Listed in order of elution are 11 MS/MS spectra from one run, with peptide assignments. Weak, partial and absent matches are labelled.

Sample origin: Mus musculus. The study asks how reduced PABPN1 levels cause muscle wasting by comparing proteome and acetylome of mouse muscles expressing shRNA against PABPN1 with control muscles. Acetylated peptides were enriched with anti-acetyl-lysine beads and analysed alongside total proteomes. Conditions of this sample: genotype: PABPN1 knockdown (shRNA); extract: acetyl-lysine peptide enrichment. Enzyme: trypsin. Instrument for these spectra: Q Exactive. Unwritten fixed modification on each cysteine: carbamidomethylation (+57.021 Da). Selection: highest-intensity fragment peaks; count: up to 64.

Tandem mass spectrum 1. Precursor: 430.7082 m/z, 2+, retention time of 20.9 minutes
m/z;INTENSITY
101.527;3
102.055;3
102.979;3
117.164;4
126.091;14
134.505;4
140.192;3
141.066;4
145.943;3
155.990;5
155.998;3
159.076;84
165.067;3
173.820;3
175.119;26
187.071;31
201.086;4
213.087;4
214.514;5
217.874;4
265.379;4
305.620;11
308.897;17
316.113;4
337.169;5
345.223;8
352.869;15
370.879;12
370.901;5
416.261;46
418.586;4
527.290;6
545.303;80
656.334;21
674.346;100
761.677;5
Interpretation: DAEEAK(ac)R
P(correct): 98%
Fragment assignments:
m/z 175.119: y1 +R
m/z 345.223: y2 +K(ac)
m/z 416.261: y3 +A
m/z 545.303: y4 +E
m/z 674.346: y5 +E
m/z 187.071: b2 +DA
m/z 316.113: b3 +E
m/z 527.290: y4-H2O
m/z 656.334: y5-H2O
m/z 159.076: a2
m/z 201.086: internal-AE
m/z 102.055: imm. E
m/z 126.091: imm. K(ac)-NH3

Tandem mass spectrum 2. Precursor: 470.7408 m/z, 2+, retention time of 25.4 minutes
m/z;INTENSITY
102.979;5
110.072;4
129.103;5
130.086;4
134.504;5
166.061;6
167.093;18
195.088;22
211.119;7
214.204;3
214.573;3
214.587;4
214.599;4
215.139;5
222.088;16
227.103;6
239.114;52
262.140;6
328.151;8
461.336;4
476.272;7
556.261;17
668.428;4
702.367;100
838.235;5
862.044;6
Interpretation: THPETLDK
P(correct): 90%
Fragment assignments:
m/z 262.140: y2 +DK
m/z 476.272: y4 +TL
m/z 702.367: y6 +PE
m/z 239.114: b2 +TH
m/z 129.103: y1-H2O
m/z 130.086: y1-NH3
m/z 211.119: a2
m/z 215.139: internal-TL
m/z 227.103: internal-PE
m/z 328.151: internal-PET
m/z 556.261: internal-PETLD
m/z 110.072: imm. H

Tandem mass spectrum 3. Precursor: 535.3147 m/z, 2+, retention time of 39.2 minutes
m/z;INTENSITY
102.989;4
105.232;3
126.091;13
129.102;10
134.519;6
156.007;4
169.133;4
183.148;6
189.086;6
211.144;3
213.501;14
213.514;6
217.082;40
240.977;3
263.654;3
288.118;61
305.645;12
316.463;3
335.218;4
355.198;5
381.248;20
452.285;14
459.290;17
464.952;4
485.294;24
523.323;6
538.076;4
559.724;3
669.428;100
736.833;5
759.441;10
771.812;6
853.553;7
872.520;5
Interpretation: TDAIPIK(ac)AAK
P(correct): 80%
Runners-up: TDAIPIKAAK(ac) (5%)
Fragment assignments for the first candidate:
m/z 459.290: y4
m/z 669.428: y6 +PI
m/z 335.218: y6^2+
m/z 853.553: y8 +AI
m/z 217.082: b2 +TD
m/z 288.118: b3 +A
m/z 129.102: y1-H2O
m/z 189.086: a2
m/z 183.148: internal-IP-CO
m/z 211.144: internal-IP
m/z 381.248: internal-PIK(ac)
m/z 452.285: internal-PIK(ac)A
m/z 523.323: internal-PIK(ac)AA
m/z 126.091: imm. K(ac)-NH3

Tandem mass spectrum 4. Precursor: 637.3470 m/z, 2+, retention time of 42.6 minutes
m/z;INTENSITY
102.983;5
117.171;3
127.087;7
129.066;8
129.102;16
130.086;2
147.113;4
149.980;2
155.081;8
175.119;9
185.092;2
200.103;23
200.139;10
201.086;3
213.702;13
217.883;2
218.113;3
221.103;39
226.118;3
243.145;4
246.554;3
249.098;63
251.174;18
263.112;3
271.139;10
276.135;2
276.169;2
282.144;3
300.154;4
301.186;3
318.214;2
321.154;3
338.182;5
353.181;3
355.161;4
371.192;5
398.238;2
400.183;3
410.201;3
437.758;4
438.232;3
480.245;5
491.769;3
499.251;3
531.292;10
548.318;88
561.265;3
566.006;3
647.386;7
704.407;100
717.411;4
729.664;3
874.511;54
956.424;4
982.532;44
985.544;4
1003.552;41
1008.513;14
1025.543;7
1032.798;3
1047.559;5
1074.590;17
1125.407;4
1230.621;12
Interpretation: AGAAEK(ac)GVPLYR
P(correct): 99%
Fragment assignments:
m/z 175.119: y1 +R
m/z 338.182: y2 +Y
m/z 548.318: y4 +PL
m/z 647.386: y5 +V
m/z 704.407: y6 +G
m/z 874.511: y7 +K(ac)
m/z 437.758: y7^2+
m/z 1003.552: y8 +E
m/z 1074.590: y9 +A
m/z 129.066: b2 +AG
m/z 200.103: b3 +A
m/z 271.139: b4 +A
m/z 400.183: b5 +E
m/z 321.154: y2-NH3
m/z 531.292: y4-NH3
m/z 985.544: y8-H2O
m/z 243.145: a4
m/z 201.086: internal-AE
m/z 282.144: internal-EK(ac)-H2O
m/z 300.154: internal-EK(ac)
m/z 353.181: internal-AEK(ac)-H2O
m/z 371.192: internal-AEK(ac)

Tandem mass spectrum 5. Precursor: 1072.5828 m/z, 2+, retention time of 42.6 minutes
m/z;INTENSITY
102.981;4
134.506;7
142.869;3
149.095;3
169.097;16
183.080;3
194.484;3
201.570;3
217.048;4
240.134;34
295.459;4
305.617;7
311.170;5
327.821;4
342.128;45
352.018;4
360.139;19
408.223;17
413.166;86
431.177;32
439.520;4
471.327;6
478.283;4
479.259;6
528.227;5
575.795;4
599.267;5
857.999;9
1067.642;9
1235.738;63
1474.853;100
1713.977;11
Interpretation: (ac)-SETAPAAPAAPAPVEK(ac)TPVKK
P(correct): 80%
Runners-up: (ac)-SETAPAAPAAPAPVEKTPVKK(ac) (10%)
Fragment assignments for the first candidate:
m/z 471.327: y4
m/z 1067.642: y9
m/z 1235.738: y11 +PA
m/z 1474.853: y14 +PAA
m/z 1713.977: y17 +PAA
m/z 360.139: b3 +(ac)-SET
m/z 431.177: b4 +A
m/z 528.227: b5 +P
m/z 599.267: b6 +A
m/z 342.128: b3-H2O
m/z 413.166: b4-H2O
m/z 169.097: internal-AP
m/z 240.134: internal-APA
m/z 311.170: internal-APAA
m/z 408.223: internal-PAAPA
m/z 479.259: internal-PAAPAA

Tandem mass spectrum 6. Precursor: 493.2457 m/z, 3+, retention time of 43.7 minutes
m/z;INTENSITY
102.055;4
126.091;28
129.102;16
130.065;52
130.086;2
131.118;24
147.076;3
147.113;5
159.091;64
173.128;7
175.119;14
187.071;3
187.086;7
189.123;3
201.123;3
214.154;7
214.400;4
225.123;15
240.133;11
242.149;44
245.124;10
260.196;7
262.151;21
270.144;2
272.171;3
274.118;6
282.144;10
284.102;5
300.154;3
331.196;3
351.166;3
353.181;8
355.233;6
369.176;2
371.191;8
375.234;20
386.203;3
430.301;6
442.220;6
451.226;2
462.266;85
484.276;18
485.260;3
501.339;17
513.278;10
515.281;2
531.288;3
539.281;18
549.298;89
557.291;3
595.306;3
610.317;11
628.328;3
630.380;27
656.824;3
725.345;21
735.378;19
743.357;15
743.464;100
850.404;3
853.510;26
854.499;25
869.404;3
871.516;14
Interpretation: EKEK(ac)ADWSSLSR
P(correct): 75%
Runners-up: EK(ac)EKADWSSLSR (25%)
Fragment assignments for the first candidate:
m/z 175.119: y1 +R
m/z 262.151: y2 +S
m/z 375.234: y3 +L
m/z 462.266: y4 +S
m/z 549.298: y5 +S
m/z 735.378: y6 +W
m/z 850.404: y7 +D
m/z 557.291: b4
m/z 628.328: b5 +A
m/z 743.357: b6 +D
m/z 245.124: y2-NH3
m/z 531.288: y5-H2O
m/z 240.133: b2-H2O
m/z 369.176: b3-H2O
m/z 539.281: b4-H2O
m/z 270.144: b4-H2O^2+
m/z 610.317: b5-H2O
m/z 725.345: b6-H2O
m/z 102.055: a1
m/z 173.128: internal-SL-CO
m/z 187.071: internal-AD
m/z 201.123: internal-SL
m/z 214.154: internal-K(ac)A-CO
m/z 242.149: internal-K(ac)A
m/z 274.118: internal-WS
m/z 282.144: internal-EK(ac)-H2O
m/z 300.154: internal-EK(ac)
m/z 353.181: internal-EK(ac)A-H2O
m/z 371.191: internal-EK(ac)A
m/z 126.091: imm. K(ac)-NH3
m/z 159.091: imm. W

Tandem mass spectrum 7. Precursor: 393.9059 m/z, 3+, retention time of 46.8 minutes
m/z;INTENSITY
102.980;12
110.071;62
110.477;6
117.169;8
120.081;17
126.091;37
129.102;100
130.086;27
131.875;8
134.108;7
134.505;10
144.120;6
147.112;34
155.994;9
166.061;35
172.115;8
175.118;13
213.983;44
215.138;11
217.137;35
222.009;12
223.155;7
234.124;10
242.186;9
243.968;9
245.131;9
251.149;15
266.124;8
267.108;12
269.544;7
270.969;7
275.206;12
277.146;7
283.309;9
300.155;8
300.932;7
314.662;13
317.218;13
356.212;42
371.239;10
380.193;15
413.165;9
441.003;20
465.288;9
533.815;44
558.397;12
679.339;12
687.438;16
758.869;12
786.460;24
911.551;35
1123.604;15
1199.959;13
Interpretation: IHELEK(ac)IKK
P(correct): 50%
Runners-up: IHELEKIK(ac)K (50%)
Fragment assignments for the first candidate:
m/z 147.112: y1 +K
m/z 275.206: y2 +K
m/z 558.397: y4 +K(ac)I
m/z 687.438: y5 +E
m/z 465.288: y7^2+ +EL
m/z 533.815: y8^2+ +H
m/z 356.212: y8^3+
m/z 251.149: b2 +IH
m/z 380.193: b3 +E
m/z 129.102: y1-H2O
m/z 130.086: y1-NH3
m/z 911.551: y7-H2O
m/z 223.155: a2
m/z 110.071: imm. H
m/z 126.091: imm. K(ac)-NH3

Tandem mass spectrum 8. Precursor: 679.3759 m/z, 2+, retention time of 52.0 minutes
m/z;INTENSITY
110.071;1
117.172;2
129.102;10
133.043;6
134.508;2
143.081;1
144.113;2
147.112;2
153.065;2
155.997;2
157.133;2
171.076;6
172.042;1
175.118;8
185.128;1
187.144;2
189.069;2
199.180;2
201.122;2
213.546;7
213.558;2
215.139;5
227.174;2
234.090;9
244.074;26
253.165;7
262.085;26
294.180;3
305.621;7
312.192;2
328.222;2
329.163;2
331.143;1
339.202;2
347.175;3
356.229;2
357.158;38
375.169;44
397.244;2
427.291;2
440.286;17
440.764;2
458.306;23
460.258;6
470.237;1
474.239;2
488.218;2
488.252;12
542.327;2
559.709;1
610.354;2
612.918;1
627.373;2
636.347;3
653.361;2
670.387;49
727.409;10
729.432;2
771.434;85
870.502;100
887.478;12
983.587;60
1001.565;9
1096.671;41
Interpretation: CTLLVTPDLK(ac)R
P(correct): 99%
Fragment assignments:
m/z 175.118: y1 +R
m/z 458.306: y3 +LK(ac)
m/z 670.387: y5 +PD
m/z 771.434: y6 +T
m/z 870.502: y7 +V
m/z 983.587: y8 +L
m/z 1096.671: y9 +L
m/z 262.085: b2 +CT
m/z 375.169: b3 +L
m/z 488.252: b4 +L
m/z 653.361: y5-NH3
m/z 244.074: b2-H2O
m/z 357.158: b3-H2O
m/z 470.237: b4-H2O
m/z 133.043: a1
m/z 234.090: a2
m/z 347.175: a3
m/z 460.258: a4
m/z 187.144: internal-TL-CO
m/z 199.180: internal-LL-CO
m/z 201.122: internal-VT
m/z 215.139: internal-TL
m/z 227.174: internal-LL
m/z 328.222: internal-TLL
m/z 427.291: internal-TLLV

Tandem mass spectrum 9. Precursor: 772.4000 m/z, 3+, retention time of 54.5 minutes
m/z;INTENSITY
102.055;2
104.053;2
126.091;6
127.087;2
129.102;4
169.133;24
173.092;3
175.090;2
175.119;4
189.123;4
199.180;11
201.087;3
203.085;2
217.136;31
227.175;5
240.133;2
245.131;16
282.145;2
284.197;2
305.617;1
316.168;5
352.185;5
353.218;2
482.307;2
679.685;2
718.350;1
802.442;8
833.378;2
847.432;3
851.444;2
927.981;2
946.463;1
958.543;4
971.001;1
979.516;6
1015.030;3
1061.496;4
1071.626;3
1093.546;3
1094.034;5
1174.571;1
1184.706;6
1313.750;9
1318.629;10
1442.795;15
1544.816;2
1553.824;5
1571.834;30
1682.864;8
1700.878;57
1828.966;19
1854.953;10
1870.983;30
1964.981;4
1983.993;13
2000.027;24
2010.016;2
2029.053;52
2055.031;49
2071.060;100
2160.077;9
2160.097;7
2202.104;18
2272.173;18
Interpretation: IMAEK(ac)EEEELLRPVTTTQR
P(correct): 98%
Fragment assignments:
m/z 175.119: y1 +R
m/z 802.442: y7
m/z 958.543: y8 +R
m/z 1071.626: y9 +L
m/z 1184.706: y10 +L
m/z 1313.750: y11 +E
m/z 1442.795: y12 +E
m/z 1571.834: y13 +E
m/z 1700.878: y14 +E
m/z 1870.983: y15 +K(ac)
m/z 2000.027: y16 +E
m/z 2071.060: y17 +A
m/z 2202.104: y18 +M
m/z 245.131: b2 +IM
m/z 316.168: b3 +A
m/z 1553.824: y13-H2O
m/z 1682.864: y14-H2O
m/z 217.136: a2
m/z 173.092: internal-AE-CO
m/z 175.090: internal-MA-CO
m/z 199.180: internal-LL-CO
m/z 201.087: internal-AE
m/z 203.085: internal-MA
m/z 227.175: internal-LL
m/z 102.055: imm. E
m/z 104.053: imm. M
m/z 126.091: imm. K(ac)-NH3

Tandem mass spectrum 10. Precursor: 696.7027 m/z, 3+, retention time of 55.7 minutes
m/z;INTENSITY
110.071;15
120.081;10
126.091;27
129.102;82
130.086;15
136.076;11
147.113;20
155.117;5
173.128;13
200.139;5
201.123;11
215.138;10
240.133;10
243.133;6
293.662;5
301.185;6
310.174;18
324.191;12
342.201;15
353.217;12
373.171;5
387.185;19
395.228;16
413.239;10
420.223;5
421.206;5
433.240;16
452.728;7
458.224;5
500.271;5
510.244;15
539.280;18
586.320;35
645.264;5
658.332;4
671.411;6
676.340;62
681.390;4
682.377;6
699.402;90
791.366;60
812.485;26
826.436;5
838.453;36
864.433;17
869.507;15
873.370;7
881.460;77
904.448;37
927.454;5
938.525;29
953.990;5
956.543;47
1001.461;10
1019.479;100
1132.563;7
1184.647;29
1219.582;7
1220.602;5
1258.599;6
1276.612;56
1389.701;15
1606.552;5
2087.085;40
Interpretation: KASEK(ac)LLGSIDIDHTQYK
P(correct): 90%
Runners-up: K(ac)ASEKLLGSIDIDHTQYK (5%)
Fragment assignments for the first candidate:
m/z 147.113: y1 +K
m/z 310.174: y2 +Y
m/z 539.280: y4 +TQ
m/z 676.340: y5 +H
m/z 791.366: y6 +D
m/z 904.448: y7 +I
m/z 452.728: y7^2+
m/z 1019.479: y8 +D
m/z 510.244: y8^2+
m/z 1132.563: y9 +I
m/z 1219.582: y10 +S
m/z 1276.612: y11 +G
m/z 1389.701: y12 +L
m/z 200.139: b2 +KA
m/z 586.320: b5 +SEK(ac)
m/z 293.662: b5^2+
m/z 699.402: b6 +L
m/z 812.485: b7 +L
m/z 869.507: b8 +G
m/z 956.543: b9 +S
m/z 1184.647: b11 +ID
m/z 129.102: y1-H2O
m/z 130.086: y1-NH3
m/z 420.223: y3-H2O
m/z 421.206: y3-NH3
m/z 658.332: y5-H2O
m/z 387.185: y6-H2O^2+
m/z 1001.461: y8-H2O
m/z 1258.599: y11-H2O
m/z 681.390: b6-H2O
m/z 682.377: b6-NH3
m/z 938.525: b9-H2O
m/z 881.460: b16-NH3^2+
m/z 671.411: a6
m/z 173.128: internal-SI-CO
m/z 201.123: internal-SI
m/z 342.201: internal-IDI
m/z 373.171: internal-GSID
m/z 395.228: internal-EK(ac)L-H2O
m/z 413.239: internal-EK(ac)L
m/z 458.224: internal-ASEK(ac)
m/z 500.271: internal-SEK(ac)L
m/z 110.071: imm. H
m/z 126.091: imm. K(ac)-NH3
m/z 136.076: imm. Y

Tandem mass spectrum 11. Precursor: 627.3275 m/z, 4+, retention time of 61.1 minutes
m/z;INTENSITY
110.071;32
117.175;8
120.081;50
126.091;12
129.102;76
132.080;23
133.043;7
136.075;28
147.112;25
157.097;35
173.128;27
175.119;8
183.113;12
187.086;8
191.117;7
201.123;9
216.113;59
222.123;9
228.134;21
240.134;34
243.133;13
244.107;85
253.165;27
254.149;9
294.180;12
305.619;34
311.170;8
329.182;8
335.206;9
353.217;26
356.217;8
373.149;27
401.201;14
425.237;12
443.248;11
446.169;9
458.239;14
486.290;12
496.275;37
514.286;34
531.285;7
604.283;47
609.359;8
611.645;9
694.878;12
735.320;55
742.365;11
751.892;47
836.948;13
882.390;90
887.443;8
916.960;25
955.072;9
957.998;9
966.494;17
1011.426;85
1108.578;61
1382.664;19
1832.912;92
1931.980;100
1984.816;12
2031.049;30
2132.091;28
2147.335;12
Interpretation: VGAFTVVCK(ac)DAEEAKRVESQLK
P(correct): 90%
Fragment assignments:
m/z 147.112: y1 +K
m/z 751.892: y13^2+
m/z 836.948: y14^2+ +K(ac)
m/z 1832.912: y15 +C
m/z 916.960: y15^2+
m/z 611.645: y15^3+
m/z 1931.980: y16 +V
m/z 966.494: y16^2+
m/z 2031.049: y17 +V
m/z 2132.091: y18 +T
m/z 157.097: b2 +VG
m/z 228.134: b3 +A
m/z 458.239: b5-H2O
m/z 129.102: a2
m/z 311.170: internal-EAK-H2O
m/z 329.182: internal-EAK
m/z 446.169: internal-CK(ac)D
m/z 120.081: imm. F
m/z 126.091: imm. K(ac)-NH3
m/z 133.043: imm. C(cam)